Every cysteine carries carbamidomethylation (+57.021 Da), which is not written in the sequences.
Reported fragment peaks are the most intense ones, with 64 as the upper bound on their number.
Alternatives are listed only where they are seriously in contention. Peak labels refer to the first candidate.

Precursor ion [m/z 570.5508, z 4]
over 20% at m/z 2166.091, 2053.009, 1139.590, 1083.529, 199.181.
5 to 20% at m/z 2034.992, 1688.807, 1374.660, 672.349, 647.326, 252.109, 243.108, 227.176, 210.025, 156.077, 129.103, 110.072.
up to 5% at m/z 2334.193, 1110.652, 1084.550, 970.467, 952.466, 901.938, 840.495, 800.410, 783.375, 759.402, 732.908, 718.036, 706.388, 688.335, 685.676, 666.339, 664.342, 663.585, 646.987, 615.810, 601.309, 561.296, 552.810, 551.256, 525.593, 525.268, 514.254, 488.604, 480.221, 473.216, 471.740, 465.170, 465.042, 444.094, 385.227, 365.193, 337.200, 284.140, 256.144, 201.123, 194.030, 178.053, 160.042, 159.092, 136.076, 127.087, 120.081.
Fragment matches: 110.07: Imm-H, 120.08: Imm-F, 156.08: y(1), 159.09: Imm-W, 199.18: a(2), 227.18: b(2), 243.11: y(2), 252.11: int. GGH, 256.14: int. PW-28, 284.14: int. PW, 365.19: int. LGGH, 473.22: y(4), 525.27: y(14)^3, 601.31: y(5), 615.81: y(10)^2, 646.99: y(17)^3, 672.35: y(6), 706.39: b(7), 783.38: y(7)-17, 800.41: y(7), 1083.53: y(9), 1374.66: y(12), 1688.81: y(15), 2034.99: y(19)-18, 2053.01: y(19), 2166.09: y(20)
First choice: ILGGHLDAKGSFPWQAKMVSH
Assignment confidence: very strong, 99%
Modified residues: none; Formula: C104H159N29O27S; Calculated mass: 2278.1681 Da; Error: +2.6 ppm; Matched intensity: 71%; Backbone bonds with an ion: 14 of 20; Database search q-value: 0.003

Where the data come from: The sample is from Homo sapiens. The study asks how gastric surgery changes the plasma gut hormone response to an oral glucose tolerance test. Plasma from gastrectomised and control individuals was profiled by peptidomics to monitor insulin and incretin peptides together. Digestion enzyme: none used. The instrument in this experiment was Q Exactive.